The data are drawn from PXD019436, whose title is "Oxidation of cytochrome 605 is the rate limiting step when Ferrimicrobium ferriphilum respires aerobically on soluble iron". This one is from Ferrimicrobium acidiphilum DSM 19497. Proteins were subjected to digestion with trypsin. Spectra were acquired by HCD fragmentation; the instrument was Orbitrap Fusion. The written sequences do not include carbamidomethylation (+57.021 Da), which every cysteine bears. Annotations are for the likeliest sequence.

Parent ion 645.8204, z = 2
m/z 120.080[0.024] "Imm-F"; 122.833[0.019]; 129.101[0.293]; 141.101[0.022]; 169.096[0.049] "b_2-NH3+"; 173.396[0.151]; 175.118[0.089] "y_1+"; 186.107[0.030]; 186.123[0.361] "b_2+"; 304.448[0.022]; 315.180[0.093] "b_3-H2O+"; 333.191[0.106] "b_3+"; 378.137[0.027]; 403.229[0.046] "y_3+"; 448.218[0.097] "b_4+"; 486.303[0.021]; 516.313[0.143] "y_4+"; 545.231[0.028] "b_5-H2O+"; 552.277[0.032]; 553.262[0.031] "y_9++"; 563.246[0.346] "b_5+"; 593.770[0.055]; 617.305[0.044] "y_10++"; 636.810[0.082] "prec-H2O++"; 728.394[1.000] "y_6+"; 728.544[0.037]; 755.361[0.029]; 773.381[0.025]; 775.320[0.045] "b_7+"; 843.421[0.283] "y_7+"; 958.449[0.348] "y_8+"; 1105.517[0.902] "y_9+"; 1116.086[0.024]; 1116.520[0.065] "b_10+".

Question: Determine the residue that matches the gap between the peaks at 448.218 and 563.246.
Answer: The peaks are 115.028 apart, matching aspartate (D) with residue mass 115.027.

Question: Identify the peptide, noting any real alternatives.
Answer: GKFDDPDLLDR
Conf.: high

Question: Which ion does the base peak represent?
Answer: The peak at m/z 728.394 is y_6+: the last 6 residues (PDLLDR), charge 1+.

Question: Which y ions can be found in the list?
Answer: y1, y3, y4, y6, y7, y8, y9 and y10.

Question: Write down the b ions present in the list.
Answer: b2, b3, b4, b5, b7 and b10.

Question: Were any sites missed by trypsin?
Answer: After K2; 1 in total.